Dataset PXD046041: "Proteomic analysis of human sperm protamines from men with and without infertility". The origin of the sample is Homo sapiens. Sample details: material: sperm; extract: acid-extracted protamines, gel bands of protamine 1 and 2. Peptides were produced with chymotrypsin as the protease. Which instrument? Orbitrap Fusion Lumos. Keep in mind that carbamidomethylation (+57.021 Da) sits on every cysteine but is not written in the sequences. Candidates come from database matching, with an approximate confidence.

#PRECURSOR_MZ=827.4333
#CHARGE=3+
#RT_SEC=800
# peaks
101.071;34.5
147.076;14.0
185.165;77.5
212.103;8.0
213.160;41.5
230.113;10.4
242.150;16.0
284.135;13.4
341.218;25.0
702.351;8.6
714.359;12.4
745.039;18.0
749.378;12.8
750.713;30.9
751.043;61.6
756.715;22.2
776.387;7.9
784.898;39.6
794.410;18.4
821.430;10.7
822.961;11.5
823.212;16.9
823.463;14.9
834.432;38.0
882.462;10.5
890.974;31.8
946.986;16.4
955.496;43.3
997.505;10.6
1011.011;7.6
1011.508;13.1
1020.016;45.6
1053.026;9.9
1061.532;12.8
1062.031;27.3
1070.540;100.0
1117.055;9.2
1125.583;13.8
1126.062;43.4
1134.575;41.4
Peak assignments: 101.071 [Q immonium], 147.076 [y1], 185.165 [a2], 212.103 [internal-QT-H2O], 213.160 [b2], 230.113 [internal-QT], 242.150 [internal-LQ], 284.135 [y2], 341.218 [b3], 714.359 [y6], 749.378 [y12++], 756.715 [y19+++], 776.387 [y13-NH3++], 784.898 [y13++], 794.410 [y20+++], 821.430 [parent-H2O+++], 834.432 [y14++], 882.462 [y15-NH3++], 890.974 [y15++], 946.986 [y16-NH3++], 955.496 [y16++], 1011.011 [y17-H2O++], 1011.508 [y17-NH3++], 1020.016 [y17++], 1061.532 [y18-H2O++], 1062.031 [y18-NH3++], 1070.540 [y18++], 1126.062 [y19-NH3++], 1134.575 [y19++]
Proposed sequence: VLQTEELVANKQQRETKNSHQ
Chance of being right: 99%
Elemental formula: C103H174N34O37 | Calculated monoisotopic mass: 2479.2779 Da | Explained intensity: 79% | Organism: Homo sapiens | Measured neutral mass: 2479.278 Da | Termini: one end was not made by the enzyme